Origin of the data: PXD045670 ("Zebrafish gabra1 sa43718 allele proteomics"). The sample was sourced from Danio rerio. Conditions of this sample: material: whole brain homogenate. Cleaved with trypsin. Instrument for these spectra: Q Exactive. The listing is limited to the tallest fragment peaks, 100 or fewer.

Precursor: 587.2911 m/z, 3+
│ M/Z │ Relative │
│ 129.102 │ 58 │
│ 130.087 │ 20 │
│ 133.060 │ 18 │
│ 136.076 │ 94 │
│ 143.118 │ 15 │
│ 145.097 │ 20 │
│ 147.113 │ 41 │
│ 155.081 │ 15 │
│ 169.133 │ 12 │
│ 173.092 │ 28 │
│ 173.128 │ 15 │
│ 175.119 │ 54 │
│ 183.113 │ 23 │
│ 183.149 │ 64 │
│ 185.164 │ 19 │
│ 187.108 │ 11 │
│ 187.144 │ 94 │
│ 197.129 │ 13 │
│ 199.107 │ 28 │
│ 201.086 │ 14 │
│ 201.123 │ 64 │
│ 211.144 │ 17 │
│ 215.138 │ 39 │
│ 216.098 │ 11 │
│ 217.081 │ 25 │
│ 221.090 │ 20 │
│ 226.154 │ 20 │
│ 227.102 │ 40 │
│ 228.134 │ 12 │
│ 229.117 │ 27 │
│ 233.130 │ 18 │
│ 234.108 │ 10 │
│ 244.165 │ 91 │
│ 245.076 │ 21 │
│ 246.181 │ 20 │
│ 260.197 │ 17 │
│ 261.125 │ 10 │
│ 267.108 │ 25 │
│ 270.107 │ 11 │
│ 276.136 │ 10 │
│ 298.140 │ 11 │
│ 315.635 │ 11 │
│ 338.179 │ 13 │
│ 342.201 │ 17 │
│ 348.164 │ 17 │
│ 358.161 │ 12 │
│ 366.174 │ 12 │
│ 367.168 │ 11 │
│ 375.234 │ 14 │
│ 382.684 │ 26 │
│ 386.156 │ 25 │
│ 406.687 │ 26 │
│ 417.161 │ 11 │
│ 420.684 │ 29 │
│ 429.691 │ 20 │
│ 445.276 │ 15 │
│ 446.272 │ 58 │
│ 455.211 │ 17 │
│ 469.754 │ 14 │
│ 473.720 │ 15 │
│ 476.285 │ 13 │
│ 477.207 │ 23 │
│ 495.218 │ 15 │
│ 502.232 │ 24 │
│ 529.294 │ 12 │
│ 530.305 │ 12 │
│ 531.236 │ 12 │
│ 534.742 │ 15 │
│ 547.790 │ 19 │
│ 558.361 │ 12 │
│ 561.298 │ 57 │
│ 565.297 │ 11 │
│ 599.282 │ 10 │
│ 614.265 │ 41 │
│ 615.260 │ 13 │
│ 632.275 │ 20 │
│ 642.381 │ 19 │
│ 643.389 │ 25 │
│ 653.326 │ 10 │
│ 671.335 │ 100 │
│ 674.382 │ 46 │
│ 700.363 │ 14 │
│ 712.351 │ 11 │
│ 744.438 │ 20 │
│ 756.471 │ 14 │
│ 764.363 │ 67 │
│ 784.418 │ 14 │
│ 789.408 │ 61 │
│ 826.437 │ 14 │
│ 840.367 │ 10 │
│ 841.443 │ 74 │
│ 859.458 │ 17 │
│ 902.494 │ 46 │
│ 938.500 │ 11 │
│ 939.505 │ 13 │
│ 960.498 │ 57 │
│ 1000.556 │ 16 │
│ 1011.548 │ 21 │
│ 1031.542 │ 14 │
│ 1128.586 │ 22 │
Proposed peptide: EVHEHPEIDLDASLR
Confidence in the match: firm, 99%
Mods: none
Elemental formula: C75H118N22O27
Theoretical neutral mass: 1758.8537 Da
Error: -1.3 ppm
Explained intensity: 28%
Species: Danio rerio
Interpreted peaks:
y(1)	175.12
a(2)	201.12
b(2)	229.12
a(3)	338.18
int IDL	342.20
b(3)-H2O	348.16
int EID	358.16
b(3)	366.17
y(3)	375.23
b(7)-H2O++	420.68
b(7)++	429.69
y(4)	446.27
int PEID	455.21
b(4)-H2O	477.21
b(4)	495.22
b(9)-H2O++	534.74
y(5)	561.30
b(5)-H2O	614.27
b(5)	632.28
y(6)	674.38
y(7)	789.41
b(7)-H2O	840.37
y(8)	902.49
y(9)	1031.54
y(10)	1128.59
Likely co-fragmented peptide: YGIGLPQDSPK [z=2] - y(1) 147.11, b(2) 221.09, y(2) 244.17, y(6) 671.34, y(7) 784.42, y(8) 841.44, y(10) 1011.55